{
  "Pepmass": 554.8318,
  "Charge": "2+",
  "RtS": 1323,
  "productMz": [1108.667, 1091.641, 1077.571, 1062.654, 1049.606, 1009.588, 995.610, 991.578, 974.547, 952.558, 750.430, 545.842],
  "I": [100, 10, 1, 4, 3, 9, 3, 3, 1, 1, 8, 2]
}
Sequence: RPRKPDLQV, probable
PTMs: none; Elemental formula: C48H85N17O13; Theoretical neutral mass: 1107.6513 Da; Share of listed intensity explained: 9%; Backbone bonds with an ion: 3 of 8; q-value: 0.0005; From protein: UPF0561 protein C2orf68 (C2orf68, Q2NKX9); Order not shown by the fragments: P2-D6, L7-Q8
Interpreted peaks: 750.430 = b6; 952.558 = y8; 974.547 = b8-17; 991.578 = b8

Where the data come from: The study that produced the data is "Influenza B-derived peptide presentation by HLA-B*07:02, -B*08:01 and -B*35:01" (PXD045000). Taxonomy: Homo sapiens. Experimental condition: strain: C1R.B*07:02; material: B-lymphoblastoid cells; genotype: transfected with HLA-B*07:02; treatment: uninfected; extract: HLA class I peptides immunopurified with W6/32 antibody; fraction: pool 2. Enzyme: none (no digestion step). The instrument in this experiment was Q Exactive.